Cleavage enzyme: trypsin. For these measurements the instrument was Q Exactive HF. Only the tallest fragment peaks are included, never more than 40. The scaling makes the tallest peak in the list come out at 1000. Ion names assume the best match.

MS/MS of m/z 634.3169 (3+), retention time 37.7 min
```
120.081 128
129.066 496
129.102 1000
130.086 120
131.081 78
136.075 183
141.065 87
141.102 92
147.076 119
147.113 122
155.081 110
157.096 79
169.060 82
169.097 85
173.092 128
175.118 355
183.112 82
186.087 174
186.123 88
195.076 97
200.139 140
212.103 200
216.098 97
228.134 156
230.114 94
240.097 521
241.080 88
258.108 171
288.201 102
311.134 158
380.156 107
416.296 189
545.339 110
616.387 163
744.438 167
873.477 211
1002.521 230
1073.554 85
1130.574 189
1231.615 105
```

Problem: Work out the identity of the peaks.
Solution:
m/z 129.066: int(GA)
m/z 175.118: y(1)
m/z 186.087: int(AN)
m/z 200.139: y(3)-NH3^2
m/z 216.098: int(NT)
m/z 228.134: int(NL)
m/z 230.114: a(2)
m/z 240.097: b(2)-H2O
m/z 241.080: b(2)-NH3
m/z 258.108: b(2)
m/z 288.201: y(2)
m/z 311.134: b(3)-H2O
m/z 416.296: y(3)
m/z 545.339: y(4)
m/z 744.438: y(6)
m/z 873.477: y(7)
m/z 1002.521: y(8)
m/z 1073.554: y(9)
m/z 1130.574: y(10)
m/z 1231.615: y(11)

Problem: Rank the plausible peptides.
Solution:
- EQANLNTGAEEQAEKLR, firm, 99%

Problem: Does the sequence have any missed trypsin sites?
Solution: Missed after K15; count 1.